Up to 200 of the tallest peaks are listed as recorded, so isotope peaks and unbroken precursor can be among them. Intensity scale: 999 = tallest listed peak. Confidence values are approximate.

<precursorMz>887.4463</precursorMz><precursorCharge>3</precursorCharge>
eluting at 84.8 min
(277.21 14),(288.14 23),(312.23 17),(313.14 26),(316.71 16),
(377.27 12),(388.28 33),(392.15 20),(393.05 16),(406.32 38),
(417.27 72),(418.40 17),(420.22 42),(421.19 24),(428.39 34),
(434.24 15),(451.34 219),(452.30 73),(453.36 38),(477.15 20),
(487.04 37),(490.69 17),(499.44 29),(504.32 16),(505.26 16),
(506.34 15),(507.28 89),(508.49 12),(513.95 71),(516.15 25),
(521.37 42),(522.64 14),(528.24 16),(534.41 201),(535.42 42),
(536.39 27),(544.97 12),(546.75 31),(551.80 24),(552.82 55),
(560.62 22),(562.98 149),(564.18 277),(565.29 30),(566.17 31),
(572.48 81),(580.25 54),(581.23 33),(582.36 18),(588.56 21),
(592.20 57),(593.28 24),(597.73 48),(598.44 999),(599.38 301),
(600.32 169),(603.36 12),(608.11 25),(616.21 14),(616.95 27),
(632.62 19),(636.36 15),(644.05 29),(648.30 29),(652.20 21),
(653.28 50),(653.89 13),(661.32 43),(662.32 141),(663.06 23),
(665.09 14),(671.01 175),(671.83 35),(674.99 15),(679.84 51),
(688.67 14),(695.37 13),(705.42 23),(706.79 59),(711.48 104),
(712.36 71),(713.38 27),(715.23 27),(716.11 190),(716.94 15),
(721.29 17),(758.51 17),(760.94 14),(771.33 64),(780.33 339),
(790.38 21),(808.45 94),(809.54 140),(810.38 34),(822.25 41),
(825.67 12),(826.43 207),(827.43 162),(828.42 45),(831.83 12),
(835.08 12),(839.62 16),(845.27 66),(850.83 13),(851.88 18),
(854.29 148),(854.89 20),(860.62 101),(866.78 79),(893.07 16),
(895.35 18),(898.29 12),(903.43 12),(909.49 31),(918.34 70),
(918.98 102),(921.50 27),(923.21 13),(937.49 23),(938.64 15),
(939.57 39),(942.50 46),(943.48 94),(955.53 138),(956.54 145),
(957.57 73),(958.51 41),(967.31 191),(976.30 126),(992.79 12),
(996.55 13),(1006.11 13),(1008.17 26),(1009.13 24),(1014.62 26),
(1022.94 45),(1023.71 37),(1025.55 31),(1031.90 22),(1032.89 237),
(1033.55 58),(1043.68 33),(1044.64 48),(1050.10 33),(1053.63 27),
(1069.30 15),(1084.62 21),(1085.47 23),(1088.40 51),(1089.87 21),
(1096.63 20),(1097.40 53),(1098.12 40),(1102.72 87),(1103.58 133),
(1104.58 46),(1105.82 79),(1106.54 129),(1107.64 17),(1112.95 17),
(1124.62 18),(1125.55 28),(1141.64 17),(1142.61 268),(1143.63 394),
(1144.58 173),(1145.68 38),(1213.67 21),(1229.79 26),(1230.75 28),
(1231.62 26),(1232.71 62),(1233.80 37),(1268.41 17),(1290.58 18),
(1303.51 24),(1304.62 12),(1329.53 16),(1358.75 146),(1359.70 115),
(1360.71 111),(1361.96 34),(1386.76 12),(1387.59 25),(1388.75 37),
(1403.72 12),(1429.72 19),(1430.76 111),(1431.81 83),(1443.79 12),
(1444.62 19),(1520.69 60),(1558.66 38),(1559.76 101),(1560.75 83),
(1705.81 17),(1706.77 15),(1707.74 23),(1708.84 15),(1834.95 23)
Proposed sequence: (+304.21)-DSGPPPSTVSEAEFEDIM(+15.99)K(+304.21) (99%)
Mods: a TMTpro tag on the N-terminus, oxidation on M18 and a TMTpro tag on K19
Calculated mass: 2659.3184 Da
Backbone bonds with an ion: 15 of 18
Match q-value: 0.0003
Protein's organism: Homo sapiens
Neutral mass: 2659.317 Da
Assigned peaks: 420.22 [b1]; 451.34 [y1]; 452.30 [y1 isotope]; 507.28 [b2]; 562.98 [b9-H2O++]; 564.18 [b3]; 565.29 [b3 isotope]; 598.44 [y2]; 599.38 [y2 isotope]; 661.32 [b4]; 671.01 [b11-H2O++]; 711.48 [y3]; 780.33 [b13++]; 808.45 [y4-H2O]; 809.54 [y11++ or y4-NH3]; 826.43 [y4]; 937.49 [y5-H2O]; 938.64 [y5-H2O isotope]; 942.50 [b7]; 955.53 [y5]; 1025.55 [b8-H2O]; 1043.68 [b8]; 1084.62 [y6-H2O]; 1102.72 [y6]; 1142.61 [b9]; 1213.67 [y7-H2O]; 1229.79 [b10]; 1358.75 [b11]; 1359.70 [b11 isotope]; 1558.66 [b13]; 1834.95 [b15]

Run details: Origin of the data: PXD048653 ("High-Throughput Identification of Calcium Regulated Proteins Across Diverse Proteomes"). Species: Homo sapiens. Conditions of this sample: strain: HEK293T; material: cell lysate, soluble fraction after heating; treatment: thermal gradient 42-62 °C (PISA); fraction: 3. Digestion protease: trypsin. Precursors were fragmented using CID; instrument: Orbitrap Eclipse. Fragment m/z values are accurate only to about 0.5.